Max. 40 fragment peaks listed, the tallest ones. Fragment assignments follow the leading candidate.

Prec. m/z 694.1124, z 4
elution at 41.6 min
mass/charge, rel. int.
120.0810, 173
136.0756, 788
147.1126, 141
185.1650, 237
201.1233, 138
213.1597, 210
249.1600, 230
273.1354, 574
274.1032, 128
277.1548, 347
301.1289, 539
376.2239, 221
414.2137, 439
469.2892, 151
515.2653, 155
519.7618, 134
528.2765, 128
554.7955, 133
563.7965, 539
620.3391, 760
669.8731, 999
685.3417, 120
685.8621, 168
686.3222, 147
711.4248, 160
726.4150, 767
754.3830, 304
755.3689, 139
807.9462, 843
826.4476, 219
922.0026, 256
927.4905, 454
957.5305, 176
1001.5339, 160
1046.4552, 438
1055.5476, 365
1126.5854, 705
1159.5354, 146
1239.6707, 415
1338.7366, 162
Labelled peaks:
- 147.1126: y1
- 469.2892: y4
- 826.4476: y7
- 927.4905: y8
- 1055.5476: y9
- 528.2765: y9++
- 1126.5854: y10
- 563.7965: y10++
- 1239.6707: y11
- 620.3391: y11++
- 1338.7366: y12
- 669.8731: y12++
- 726.4150: y13++
- 807.9462: y14++
- 922.0026: y16++
- 301.1289: b2
- 414.2137: b3
- 515.2653: b4
- 686.3222: b6
- 1046.4552: b10
- 1159.5354: b11
- 519.7618: y9-NH3++
- 554.7955: y10-H2O++
- 273.1354: a2
- 185.1650: internal LV-CO
- 213.1597: internal LV
- 249.1600: internal IY-CO
- 274.1032: internal SAD
- 277.1548: internal IY
- 376.2239: internal YLV
- 136.0756: Imm-Y
Peptide call: NWITNGSSADIYLVIAQTDIEKGHK, probability 99%
Elemental formula: C123H193N33O40 | Monoisotopic mass: 2772.4083 Da | Cleavages seen: 16 of 24 | Measured neutral mass: 2772.420 Da

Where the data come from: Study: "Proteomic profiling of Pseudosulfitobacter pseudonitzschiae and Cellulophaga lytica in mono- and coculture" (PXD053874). Species in the dataset: Cellulophaga lytica and Pseudosulfitobacter pseudonitzschiae. Conditions of this sample: material: cells from agar colonies; medium: RMAR agar (1.2% agar). The sample was digested using trypsin. The measurements used Orbitrap Exploris 480 as the mass spectrometer and HCD for fragmentation.